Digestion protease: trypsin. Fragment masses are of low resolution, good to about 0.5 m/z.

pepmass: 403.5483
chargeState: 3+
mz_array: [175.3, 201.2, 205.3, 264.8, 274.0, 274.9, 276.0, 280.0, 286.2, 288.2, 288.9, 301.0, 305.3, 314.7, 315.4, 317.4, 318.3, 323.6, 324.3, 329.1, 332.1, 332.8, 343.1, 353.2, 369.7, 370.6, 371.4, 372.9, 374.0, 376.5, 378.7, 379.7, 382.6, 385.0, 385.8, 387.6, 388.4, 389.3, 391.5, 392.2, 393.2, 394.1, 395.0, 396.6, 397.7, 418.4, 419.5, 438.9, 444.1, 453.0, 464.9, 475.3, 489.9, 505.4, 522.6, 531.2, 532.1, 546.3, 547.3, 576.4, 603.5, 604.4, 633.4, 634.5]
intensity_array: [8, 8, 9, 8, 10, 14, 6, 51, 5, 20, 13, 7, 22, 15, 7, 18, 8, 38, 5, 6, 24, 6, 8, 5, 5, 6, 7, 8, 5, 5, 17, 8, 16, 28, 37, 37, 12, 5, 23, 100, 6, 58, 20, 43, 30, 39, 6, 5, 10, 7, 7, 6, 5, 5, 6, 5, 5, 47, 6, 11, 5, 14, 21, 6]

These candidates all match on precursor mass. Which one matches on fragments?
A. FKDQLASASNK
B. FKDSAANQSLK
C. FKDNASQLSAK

Answer: C, FKDNASQLSAK. The counts of b and y ions that match are 6 for A, 6 for B and 17 for C.

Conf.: secure, 99%
Fragment matches: 305.3 y3, 418.4 y4, 546.3 y5, 274.0 y5 2+, 633.4 y6, 317.4 y6 2+, 505.4 b4, 576.4 b5, 396.6 b7 2+, 201.2 y2-NH3, 419.5 y4 isotope, 547.3 y5 isotope, 634.5 y6 isotope